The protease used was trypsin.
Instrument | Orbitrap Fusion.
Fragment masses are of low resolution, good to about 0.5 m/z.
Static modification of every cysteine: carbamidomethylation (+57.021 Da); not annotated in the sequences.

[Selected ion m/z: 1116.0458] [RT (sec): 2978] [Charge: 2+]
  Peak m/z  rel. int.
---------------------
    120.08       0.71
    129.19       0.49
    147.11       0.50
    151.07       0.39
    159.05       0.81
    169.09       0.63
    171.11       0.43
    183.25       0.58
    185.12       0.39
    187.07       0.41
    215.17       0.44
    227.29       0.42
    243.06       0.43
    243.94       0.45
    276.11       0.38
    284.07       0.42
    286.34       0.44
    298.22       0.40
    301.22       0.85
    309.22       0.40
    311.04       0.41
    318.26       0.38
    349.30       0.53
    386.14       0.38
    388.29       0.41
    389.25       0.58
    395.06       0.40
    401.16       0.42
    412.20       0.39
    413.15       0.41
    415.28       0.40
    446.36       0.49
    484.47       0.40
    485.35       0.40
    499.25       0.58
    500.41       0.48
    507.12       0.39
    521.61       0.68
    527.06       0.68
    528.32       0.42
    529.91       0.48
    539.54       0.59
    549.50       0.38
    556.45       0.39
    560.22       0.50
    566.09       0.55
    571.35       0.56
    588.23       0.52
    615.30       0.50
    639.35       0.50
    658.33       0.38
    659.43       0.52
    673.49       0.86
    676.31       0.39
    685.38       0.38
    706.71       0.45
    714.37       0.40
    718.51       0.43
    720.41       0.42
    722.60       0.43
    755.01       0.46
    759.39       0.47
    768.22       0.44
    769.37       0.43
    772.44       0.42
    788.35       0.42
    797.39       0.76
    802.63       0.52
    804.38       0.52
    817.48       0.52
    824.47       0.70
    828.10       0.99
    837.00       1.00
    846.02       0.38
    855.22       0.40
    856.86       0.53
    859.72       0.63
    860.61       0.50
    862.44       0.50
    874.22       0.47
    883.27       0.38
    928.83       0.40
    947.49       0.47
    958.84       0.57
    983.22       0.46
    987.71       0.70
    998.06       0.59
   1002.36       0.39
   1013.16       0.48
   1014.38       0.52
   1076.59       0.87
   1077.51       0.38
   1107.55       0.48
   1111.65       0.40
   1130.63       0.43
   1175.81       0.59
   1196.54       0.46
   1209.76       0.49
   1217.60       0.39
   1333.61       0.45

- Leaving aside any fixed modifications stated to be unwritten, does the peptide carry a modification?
  Nope.

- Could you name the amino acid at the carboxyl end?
  Lysine, symbol K.

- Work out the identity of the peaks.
  147.11 is y1, 276.11 is y2, 389.25 is y3, 947.49 is y8, 1076.59 is y9, 1175.81 is y10, 1333.61 is y12, 301.22 is b2, 401.16 is a3, 1077.51 is y9 isotope

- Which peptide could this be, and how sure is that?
  #1 WNQNLIESAVESNEDLLEK, probability 99%

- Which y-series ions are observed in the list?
  y1, y2, y3, y8, y9, y10 and y12.

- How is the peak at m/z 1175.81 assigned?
  m/z: 1175.81 | Ion: y10 | Description: the last 10 residues (VESNEDLLEK), charge 1+

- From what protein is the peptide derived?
  Elongation factor G (fusA, P57593), residues 218 to 236.